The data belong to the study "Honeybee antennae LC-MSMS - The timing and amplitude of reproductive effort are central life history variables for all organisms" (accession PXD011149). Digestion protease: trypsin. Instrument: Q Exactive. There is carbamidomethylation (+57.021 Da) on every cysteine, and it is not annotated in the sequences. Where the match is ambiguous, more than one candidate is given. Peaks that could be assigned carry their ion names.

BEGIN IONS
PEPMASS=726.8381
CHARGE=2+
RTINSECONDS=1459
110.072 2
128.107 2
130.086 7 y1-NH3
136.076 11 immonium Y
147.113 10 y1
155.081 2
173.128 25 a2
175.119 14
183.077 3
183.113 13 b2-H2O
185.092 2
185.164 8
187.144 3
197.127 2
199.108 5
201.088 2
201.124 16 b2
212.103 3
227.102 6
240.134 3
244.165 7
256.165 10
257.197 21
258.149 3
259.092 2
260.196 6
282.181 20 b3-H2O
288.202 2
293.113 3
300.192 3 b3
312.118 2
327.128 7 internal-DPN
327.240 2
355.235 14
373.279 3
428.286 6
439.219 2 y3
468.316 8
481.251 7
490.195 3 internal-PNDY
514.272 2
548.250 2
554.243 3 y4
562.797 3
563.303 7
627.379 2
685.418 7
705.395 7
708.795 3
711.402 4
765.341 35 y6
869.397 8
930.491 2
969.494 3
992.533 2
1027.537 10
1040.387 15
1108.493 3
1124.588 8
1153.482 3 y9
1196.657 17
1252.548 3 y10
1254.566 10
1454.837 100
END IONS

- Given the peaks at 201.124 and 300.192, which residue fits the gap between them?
  They sit 99.068 apart, and that matches valine (V) (residue mass 99.068).

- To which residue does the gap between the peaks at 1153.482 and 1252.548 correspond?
  The distance between the peaks is 99.066, which fits the residue mass of valine (V), 99.068.

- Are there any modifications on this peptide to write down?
  Modifications to report: none.

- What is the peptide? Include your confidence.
    VTVICDPNDYEK - high